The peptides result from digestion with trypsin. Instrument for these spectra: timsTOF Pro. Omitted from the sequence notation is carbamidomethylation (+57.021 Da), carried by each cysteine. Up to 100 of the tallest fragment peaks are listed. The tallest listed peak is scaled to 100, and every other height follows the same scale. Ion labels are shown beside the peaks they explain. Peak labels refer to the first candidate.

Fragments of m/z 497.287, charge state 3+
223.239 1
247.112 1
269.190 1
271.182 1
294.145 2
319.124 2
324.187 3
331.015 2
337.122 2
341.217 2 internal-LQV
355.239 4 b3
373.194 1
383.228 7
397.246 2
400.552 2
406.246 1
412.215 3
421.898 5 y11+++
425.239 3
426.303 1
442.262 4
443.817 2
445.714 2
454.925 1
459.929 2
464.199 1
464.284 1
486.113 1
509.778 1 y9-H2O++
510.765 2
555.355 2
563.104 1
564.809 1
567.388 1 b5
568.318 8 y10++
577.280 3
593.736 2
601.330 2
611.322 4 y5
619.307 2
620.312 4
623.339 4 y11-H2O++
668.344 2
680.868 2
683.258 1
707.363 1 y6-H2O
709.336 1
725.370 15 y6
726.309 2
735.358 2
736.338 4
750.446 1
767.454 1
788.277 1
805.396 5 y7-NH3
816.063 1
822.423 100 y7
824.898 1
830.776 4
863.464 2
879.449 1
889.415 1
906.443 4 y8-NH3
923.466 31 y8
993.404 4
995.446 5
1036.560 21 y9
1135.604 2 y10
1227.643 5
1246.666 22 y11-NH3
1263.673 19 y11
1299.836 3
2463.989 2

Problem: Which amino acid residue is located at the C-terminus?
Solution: Arginine, R.

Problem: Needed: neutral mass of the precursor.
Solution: Multiplying (m/z − 1.00728) by 3 gives a neutral mass of 1488.839 Da.

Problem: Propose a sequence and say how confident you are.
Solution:
- LLQVLTPNLDHAR | 0.99